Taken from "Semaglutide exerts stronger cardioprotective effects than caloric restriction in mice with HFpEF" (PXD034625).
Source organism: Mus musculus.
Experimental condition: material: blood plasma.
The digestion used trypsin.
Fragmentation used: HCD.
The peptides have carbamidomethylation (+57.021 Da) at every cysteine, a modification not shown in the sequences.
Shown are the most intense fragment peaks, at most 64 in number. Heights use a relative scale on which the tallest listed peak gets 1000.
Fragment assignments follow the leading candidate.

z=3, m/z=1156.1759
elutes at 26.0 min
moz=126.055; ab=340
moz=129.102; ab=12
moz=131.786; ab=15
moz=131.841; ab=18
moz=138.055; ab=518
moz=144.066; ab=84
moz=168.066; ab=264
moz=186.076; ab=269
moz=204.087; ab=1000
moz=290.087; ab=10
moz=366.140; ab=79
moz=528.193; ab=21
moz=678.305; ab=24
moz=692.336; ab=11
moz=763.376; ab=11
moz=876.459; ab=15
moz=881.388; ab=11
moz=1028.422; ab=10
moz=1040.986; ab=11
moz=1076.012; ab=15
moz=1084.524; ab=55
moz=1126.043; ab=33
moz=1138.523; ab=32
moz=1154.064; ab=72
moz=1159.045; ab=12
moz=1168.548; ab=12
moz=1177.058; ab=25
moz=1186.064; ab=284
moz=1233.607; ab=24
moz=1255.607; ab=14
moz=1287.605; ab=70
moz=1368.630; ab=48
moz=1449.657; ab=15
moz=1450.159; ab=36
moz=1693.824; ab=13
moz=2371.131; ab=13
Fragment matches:
692.34  b7
763.38  b8
876.46  b9
1138.52  b11
1693.82  b17
138.06  ox HexNAc fragment
144.07  ox HexNAc fragment
168.07  ox HexNAc-2H2O
186.08  ox HexNAc-H2O
204.09  ox HexNAc
366.14  ox HexHexNAc
528.19  ox Hex2HexNAc
1084.52  Y0²⁺
1186.06  Y1²⁺
1287.61  Y2²⁺
1368.63  Y3²⁺
1449.66  Y4²⁺
2371.13  Y1
1450.16  Y4²⁺ iso1
Shortlist:
1) YKGTAGNALM[Oxidation]DGASQLVGEN[Glycan:HexNAc4Hex3]R: 90%
Mass error: -0.8 ppm
Share of listed intensity explained: 81%
Backbone bonds with an ion: 5 of 20
Source protein: Fibrinogen beta chain (Fgb, Q8K0E8)
Location: 365-385
Organism: Mus musculus
Precursor neutral mass: 3465.506 Da
Stretches of unproven order: Y1-N7, M10-D11, G12-V17, G18-R21